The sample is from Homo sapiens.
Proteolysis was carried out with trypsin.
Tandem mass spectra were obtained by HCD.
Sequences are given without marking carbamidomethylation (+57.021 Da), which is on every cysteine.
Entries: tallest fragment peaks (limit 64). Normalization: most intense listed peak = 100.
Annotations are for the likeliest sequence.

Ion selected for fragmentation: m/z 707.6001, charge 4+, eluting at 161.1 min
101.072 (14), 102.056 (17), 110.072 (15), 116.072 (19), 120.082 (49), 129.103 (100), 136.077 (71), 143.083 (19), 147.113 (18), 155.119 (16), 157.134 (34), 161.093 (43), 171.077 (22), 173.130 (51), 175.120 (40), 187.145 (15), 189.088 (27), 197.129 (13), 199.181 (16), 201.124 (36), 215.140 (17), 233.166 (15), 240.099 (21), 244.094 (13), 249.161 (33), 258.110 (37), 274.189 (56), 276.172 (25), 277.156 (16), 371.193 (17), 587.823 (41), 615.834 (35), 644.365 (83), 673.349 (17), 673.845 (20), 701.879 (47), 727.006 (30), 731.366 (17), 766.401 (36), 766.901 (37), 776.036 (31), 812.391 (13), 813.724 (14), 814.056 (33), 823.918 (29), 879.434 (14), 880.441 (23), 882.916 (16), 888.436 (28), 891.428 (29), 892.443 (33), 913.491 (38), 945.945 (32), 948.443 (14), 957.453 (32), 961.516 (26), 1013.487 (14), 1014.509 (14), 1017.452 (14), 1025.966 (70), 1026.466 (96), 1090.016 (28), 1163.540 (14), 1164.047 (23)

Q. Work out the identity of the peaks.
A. 175.120 (y1) | 274.189 (y2) | 961.516 (y8) | 587.823 (y10(2+)) | 644.365 (y11(2+)) | 701.879 (y12(2+)) | 766.401 (y13(2+)) | 823.918 (y14(2+)) | 888.436 (y15(2+)) | 945.945 (y16(2+)) | 1025.966 (y17(2+)) | 1090.016 (y18(2+)) | 727.006 (y18(3+)) | 1163.540 (y19(2+)) | 776.036 (y19(3+)) | 813.724 (y20(3+)) | 880.441 (y22(3+)) | 189.088 (b2) | 879.434 (y15-H2O(2+)) | 1017.452 (y17-NH3(2+)) | 171.077 (b2-H2O) | 258.110 (b3-H2O) | 371.193 (b4-H2O) | 161.093 (a2) | 173.130 (int(SI-CO)) | 201.124 (int(SI)) | 276.172 (int(FK)) | 101.072 (imm. Q) | 102.056 (imm. E) | 120.082 (imm. F) | 766.901 (y13(2+) isotope) | 814.056 (y20(3+) isotope) | 1026.466 (y17(2+) isotope) | 1164.047 (y19(2+) isotope)

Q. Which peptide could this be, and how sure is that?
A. TSSIIFKCDEDEDIGRPQVFSEVR [0.99]

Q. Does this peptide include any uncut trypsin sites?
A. Total missed: 1 (after K7).